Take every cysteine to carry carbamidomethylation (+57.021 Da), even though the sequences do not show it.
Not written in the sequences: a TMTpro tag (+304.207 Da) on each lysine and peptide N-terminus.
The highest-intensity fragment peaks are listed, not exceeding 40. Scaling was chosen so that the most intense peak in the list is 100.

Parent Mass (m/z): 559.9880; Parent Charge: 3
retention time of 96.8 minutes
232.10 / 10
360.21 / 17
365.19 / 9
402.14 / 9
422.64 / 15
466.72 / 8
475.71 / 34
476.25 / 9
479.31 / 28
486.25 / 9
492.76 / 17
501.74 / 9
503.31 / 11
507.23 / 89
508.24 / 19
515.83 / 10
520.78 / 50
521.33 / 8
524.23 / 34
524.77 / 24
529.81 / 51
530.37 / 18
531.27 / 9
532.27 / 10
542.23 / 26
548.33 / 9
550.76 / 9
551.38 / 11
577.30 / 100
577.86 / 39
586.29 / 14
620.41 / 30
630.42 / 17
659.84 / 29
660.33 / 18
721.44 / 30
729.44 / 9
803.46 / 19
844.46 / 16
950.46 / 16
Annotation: {"232.10": "y2", "360.21": "y3", "475.71": "y8^2+", "479.31": "b6^2+", "507.23": "y4", "508.24": "y4 isotope", "515.83": "y9-H2O^2+", "520.78": "b7-H2O^2+", "524.77": "y9^2+", "529.81": "b7^2+", "577.30": "b8-H2O^2+", "586.29": "b8^2+", "620.41": "y5", "630.42": "b3", "659.84": "b9^2+", "721.44": "y6", "729.44": "b4", "844.46": "b5"}
Top hit: DPLVDLTLFQGR
Assignment confidence: very strong
PTMs: only the fixed ones
Chemical formula: C70[13C]7H125N17[15N]2O22
Calculated monoisotopic mass: 1676.9422 Da
Explained intensity: 64%
Cleavages seen: 8 of 11
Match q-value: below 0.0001
Source protein: Integral membrane protein (KY5_7832, A0A291QLY3)
Location: 256-267
Organism: Streptomyces formicae
Observed mass: 1676.942 Da

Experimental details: Sample organism: Streptomyces formicae. The sample: material: whole-cell biomass; medium: SFM agar; time: 5 days growth. The proteins had been digested by trypsin. Tandem mass spectra were obtained on Orbitrap Eclipse by means of CID fragmentation. The fragment scans are low resolution (about ±0.5 m/z).